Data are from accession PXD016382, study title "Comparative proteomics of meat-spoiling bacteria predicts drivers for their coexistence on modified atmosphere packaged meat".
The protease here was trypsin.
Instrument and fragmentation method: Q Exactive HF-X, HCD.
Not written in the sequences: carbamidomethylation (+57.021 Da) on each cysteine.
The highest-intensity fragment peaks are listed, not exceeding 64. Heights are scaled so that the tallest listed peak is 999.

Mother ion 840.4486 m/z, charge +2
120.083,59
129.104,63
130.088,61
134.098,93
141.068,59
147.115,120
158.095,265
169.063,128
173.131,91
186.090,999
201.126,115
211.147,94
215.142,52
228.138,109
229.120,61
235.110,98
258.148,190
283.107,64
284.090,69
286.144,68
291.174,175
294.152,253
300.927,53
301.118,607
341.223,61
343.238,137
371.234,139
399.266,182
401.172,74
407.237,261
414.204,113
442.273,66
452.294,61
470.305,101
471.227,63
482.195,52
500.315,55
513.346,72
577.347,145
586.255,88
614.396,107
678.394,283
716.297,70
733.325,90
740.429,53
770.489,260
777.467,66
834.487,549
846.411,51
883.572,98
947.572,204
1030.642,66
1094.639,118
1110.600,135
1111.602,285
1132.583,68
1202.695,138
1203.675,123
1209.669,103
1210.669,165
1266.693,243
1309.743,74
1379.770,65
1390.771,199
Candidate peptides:
1) NADLGDFIGVTGIIM(+15.99)K [0.99]
Modified residues: oxidation on M15; Formula: C74H122N18O24S; Monoisotopic mass: 1678.8600 Da; Explained intensity: 74%; Bond coverage: 13 of 15; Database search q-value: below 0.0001; Source protein: Lysine--tRNA ligase (lysS, A0A5F0MW90); Measured neutral mass: 1678.883 Da
Peak labels:
186.090	b2
301.118	b3
834.487	y8
678.394	y6
158.095	a2
407.237	y3
770.489	y8-CH4SO
294.152	y2
1266.693	y12
947.572	y9
258.148	internal GVT
577.347	y5
371.234	internal IGVT
1202.695	y12-CH4SO
343.238	y3-CH4SO
169.063	b2-NH3
147.115	y1
1094.639	y10
201.126	internal VT
414.204	b4
614.396	y6-CH4SO
1209.669	y11
883.572	y9-CH4SO
173.131	internal VT-CO
733.325	b7
586.255	b6
401.172	internal DLGD
513.346	y5-CH4SO
716.297	b7-NH3
284.090	b3-NH3
286.144	internal DLG
777.467	y7
1030.642	y10-CH4SO
1379.770	y13
283.107	b3-H2O
471.227	b5
129.104	y1-H2O
130.088	y1-NH3
229.120	internal DL
120.083	immonium F
846.411	b8